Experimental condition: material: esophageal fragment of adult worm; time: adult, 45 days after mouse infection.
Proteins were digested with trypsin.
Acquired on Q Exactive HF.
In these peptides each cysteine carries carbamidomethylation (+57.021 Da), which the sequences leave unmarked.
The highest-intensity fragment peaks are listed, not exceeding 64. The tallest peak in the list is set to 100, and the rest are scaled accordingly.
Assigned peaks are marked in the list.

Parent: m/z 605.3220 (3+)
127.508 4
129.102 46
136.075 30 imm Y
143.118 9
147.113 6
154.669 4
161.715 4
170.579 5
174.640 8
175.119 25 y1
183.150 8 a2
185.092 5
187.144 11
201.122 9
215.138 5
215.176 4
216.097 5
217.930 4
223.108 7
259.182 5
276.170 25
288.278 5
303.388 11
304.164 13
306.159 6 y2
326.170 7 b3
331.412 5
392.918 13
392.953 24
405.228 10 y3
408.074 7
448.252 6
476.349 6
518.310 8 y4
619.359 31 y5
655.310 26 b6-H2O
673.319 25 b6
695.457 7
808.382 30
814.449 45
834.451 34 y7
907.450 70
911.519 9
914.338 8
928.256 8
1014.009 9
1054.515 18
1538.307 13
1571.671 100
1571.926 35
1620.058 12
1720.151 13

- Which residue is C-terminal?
  Arginine, i.e. R.

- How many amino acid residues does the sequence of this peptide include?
  Length: 16 residues.

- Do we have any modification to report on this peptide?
  The answer is no.

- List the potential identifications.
  LPDPYSPPLSQTLVMR (99%)

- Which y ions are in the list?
  y1, y2, y3, y4, y5 and y7.